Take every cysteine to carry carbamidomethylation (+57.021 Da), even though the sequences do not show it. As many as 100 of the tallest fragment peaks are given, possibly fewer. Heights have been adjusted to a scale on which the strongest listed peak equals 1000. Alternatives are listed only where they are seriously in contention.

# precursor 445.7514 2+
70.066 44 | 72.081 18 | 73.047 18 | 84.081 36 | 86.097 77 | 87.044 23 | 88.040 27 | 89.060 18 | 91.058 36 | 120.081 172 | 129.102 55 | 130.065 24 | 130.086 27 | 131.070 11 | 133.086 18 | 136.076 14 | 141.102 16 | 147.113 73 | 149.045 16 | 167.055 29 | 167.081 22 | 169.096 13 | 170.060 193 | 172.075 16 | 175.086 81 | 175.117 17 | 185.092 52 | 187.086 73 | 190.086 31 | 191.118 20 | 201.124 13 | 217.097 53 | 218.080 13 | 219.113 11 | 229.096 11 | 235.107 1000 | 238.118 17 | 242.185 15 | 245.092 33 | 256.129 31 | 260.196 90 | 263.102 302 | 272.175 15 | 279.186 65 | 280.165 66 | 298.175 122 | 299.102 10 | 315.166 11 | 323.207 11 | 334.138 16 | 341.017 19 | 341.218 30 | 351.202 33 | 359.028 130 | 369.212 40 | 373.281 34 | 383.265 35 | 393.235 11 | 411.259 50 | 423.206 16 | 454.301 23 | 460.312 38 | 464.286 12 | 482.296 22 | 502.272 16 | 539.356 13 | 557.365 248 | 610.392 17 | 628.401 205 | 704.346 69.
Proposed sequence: DFAPSILK
Match probability: 0.99
Competing matches: none
Mods: none | Molecular formula: C42H67N9O12 | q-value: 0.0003 | Stretches of unproven order: D1-F2
Annotated peaks: 147.113 y1, 260.196 y2, 373.281 y3, 460.312 y4, 557.365 y5, 279.186 y5^2+, 628.401 y6, 263.102 b2, 334.138 b3, 129.102 y1-H2O, 130.086 y1-NH3, 242.185 y2-H2O, 539.356 y5-H2O, 610.392 y6-H2O, 245.092 b2-H2O, 88.040 a1, 235.107 a2, 141.102 internal-AP-CO, 167.081 internal-PS-H2O, 169.096 internal-AP, 185.092 internal-PS, 191.118 internal-FA-CO, 201.124 internal-SI, 219.113 internal-FA, 238.118 internal-APS-H2O, 256.129 internal-APS, 280.165 internal-PSI-H2O, 298.175 internal-PSI, 369.212 internal-APSI, 411.259 internal-PSIL, 70.066 Imm-P, 84.081 Imm-K-NH3, 86.097 Imm-L/I, 120.081 Imm-F

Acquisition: Sample source (organism): Segatella baroniae B14. Experimental condition: strain: B14; material: cells; medium: M2-B. The proteins were cleaved with trypsin. These are HCD spectra acquired on Q Exactive HF.